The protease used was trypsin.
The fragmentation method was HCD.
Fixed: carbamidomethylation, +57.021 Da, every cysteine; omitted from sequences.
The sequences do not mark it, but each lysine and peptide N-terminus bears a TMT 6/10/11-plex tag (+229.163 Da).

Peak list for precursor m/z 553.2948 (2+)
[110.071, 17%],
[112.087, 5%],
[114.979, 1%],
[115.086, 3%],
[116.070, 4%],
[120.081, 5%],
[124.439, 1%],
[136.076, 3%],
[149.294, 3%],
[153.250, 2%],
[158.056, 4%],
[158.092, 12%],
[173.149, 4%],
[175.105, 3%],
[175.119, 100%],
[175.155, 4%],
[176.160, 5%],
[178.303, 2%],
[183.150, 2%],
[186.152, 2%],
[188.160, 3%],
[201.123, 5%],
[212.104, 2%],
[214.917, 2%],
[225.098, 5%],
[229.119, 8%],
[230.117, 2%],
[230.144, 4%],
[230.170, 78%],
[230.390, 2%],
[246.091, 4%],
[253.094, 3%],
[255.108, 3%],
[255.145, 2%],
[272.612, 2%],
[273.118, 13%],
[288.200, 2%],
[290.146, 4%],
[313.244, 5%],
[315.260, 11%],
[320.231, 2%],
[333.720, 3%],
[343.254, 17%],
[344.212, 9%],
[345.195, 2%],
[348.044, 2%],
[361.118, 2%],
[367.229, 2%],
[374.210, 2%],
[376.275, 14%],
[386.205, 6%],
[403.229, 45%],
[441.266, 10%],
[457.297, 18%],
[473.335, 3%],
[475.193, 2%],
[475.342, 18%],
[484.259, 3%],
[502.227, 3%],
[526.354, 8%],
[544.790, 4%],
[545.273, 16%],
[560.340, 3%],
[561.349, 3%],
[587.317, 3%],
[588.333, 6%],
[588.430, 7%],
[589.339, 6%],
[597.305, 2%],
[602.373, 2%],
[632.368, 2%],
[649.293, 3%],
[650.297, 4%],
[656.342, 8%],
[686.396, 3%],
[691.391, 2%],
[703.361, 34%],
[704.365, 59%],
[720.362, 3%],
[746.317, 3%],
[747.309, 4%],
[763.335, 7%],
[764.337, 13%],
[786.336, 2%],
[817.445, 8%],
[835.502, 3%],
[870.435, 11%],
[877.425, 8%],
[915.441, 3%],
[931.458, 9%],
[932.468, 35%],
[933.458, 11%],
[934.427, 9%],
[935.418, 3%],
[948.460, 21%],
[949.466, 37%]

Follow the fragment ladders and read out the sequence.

The precursor has m/z 553.2948 and charge 2+, which gives a neutral mass of 1104.575 Da.

For the y series, read from the C-terminus and start from water plus a proton (19.018):
y1 175.119: +156.101 = R
y2 290.146: +115.027 = D
y3 403.229: +113.083 = L/I
y5 649.293: +246.064 = a mass that would fit D + M
y6 763.335: +114.042 = N
Beyond the last y ion, up to the whole peptide (MH+): 342.25 = L/I with the terminal +229.16

b fragments, read from the N-terminus, starting with one proton (1.007):
b1 343.254: +342.247 = L/I with the terminal +229.16
b2 457.297: +114.043 = N
b3 588.333: +131.036 = M
b4 703.361: +115.028 = D
From: last b ion; to: whole peptide (MH+ - H2O); difference: 384.21 = residues not identified by this step

Assigned peptide LNMDLDR, theoretical mass 1104.580 Da. Caveat: nothing in these steps tells L from I.

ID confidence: 0.98
Identified fragments: 175.12 y1, 230.17 cleaved tag, 403.23 y3, 703.36 b4, 457.30 b2, 343.25 b1, 273.12 y2-NH3, 158.09 y1-NH3, 315.26 a1, 763.34 y6, 386.21 y3-NH3, 588.33 b3, 112.09 imm. R-NH3, 544.79 prec-NH3++, 290.15 y2, 649.29 y5, 746.32 y6-NH3, 560.34 a3, 361.12 NMD internal